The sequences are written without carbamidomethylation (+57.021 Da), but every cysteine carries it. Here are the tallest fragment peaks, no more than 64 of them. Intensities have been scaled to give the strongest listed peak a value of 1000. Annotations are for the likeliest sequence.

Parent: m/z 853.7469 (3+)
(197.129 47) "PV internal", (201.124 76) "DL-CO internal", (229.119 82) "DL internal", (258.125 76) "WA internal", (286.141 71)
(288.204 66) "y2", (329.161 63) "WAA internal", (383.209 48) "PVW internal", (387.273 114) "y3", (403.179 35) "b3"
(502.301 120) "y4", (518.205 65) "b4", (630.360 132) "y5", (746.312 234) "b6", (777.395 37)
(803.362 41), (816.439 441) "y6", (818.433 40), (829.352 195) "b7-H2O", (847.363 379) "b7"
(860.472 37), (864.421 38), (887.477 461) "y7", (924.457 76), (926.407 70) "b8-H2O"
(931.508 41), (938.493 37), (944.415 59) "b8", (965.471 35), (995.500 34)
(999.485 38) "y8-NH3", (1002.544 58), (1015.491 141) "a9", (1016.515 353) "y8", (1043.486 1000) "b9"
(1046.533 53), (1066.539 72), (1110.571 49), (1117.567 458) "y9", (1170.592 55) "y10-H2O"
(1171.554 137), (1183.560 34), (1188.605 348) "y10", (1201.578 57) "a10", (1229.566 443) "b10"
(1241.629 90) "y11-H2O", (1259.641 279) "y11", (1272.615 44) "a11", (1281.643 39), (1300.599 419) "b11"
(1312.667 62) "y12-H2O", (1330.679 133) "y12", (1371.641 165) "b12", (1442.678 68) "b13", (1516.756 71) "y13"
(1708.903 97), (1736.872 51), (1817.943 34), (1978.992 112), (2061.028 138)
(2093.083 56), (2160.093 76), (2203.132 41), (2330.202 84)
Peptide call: RMDDLDTPVWAAATEAWQDVIR - 0.99
Mods: none
Formula: C112H171N31O36S
Calculated monoisotopic mass: 2558.2224 Da
Error: -1.4 ppm
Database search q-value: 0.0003
From protein: Vitamin B12-dependent ribonucleotide reductase (nrdJ, A0ABY3YX39)
Protein positions: 516-537
Taxon: Streptomyces rimosus

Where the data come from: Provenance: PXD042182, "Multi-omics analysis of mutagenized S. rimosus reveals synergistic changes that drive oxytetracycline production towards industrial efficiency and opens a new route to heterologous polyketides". Organism(s): Streptomyces rimosus subsp. rimosus. Experimental condition: material: cells. The sample was digested using trypsin. MS/MS acquired on Q Exactive HF. Where isotope peaks gave a fragment's charge, it was converted to its singly charged m/z.